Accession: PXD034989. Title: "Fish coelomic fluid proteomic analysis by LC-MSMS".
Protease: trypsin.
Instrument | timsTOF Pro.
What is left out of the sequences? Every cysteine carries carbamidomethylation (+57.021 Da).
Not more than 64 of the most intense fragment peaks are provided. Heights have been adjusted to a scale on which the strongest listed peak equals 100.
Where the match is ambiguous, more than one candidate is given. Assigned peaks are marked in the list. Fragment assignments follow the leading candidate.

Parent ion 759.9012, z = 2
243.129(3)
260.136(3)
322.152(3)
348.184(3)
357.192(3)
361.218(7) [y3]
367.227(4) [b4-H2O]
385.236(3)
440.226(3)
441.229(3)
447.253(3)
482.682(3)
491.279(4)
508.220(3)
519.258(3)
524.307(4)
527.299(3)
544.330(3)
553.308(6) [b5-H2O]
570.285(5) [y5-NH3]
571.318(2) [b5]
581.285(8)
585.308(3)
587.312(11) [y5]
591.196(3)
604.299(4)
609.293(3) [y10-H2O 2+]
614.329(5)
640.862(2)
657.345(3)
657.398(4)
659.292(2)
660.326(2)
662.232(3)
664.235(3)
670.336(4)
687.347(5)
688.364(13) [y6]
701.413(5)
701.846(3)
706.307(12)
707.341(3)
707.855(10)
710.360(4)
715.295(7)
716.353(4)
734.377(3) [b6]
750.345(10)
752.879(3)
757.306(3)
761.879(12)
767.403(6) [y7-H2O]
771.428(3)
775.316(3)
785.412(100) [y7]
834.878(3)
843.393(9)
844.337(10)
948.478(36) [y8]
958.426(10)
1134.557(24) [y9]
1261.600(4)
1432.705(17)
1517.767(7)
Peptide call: LGLTWYPTPESVR
Probability: 99%
Also possible: none found
Elemental formula: C71H107N17O20; Share of listed intensity explained: 48%; Bonds covered: 6 of 12; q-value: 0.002; Order not shown by the fragments: L1-T4, P9-E10, S11-R13